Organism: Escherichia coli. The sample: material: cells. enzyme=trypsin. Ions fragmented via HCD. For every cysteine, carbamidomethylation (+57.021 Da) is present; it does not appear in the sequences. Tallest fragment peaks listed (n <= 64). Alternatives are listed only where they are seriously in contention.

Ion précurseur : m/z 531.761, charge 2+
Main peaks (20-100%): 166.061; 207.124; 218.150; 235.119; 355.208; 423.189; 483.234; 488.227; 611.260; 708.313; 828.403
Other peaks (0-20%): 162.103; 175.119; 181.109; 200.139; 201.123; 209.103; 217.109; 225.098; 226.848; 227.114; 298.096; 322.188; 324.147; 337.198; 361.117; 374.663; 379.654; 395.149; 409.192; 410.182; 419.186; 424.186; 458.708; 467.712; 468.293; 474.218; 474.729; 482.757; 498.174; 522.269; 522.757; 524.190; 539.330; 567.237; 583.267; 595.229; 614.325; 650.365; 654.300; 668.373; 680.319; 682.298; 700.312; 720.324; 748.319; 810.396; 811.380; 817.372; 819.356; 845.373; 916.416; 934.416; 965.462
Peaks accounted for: int HA-CO = 181.11, y2-H2O = 200.14, y2-NH3 = 201.12, a2 = 207.12, int HA = 209.10, b2-H2O = 217.11, y2 = 218.15, b2 = 235.12, int HC = 298.10, int AIH = 322.19, y3-H2O = 337.20, y3 = 355.21, int CEA = 361.12, b3 = 395.15, b7++ = 423.19, b8++ = 458.71, y4 = 468.29, y8++ = 483.23, int HCEA = 498.17, precursor-H2O++ = 522.76, b4 = 524.19, y5 = 539.33, a5 = 567.24, b5 = 595.23, y6-H2O = 650.37, y6 = 668.37, a6 = 680.32, b6 = 708.31, y7-H2O = 810.40, y7-NH3 = 811.38, a7 = 817.37, y7 = 828.40, b7 = 845.37, b8 = 916.42, y8 = 965.46
Rank 1: PHCEAIHAK (prob. 99%)
Modifications: only the fixed ones | Molecular formula: C45H71N15O13S | Explained intensity: 72% | Bonds covered: 8 of 8 | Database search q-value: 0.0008 | Taxon: Escherichia coli | Cleavage: one end was not made by the enzyme | Order not fixed by the main ion series: none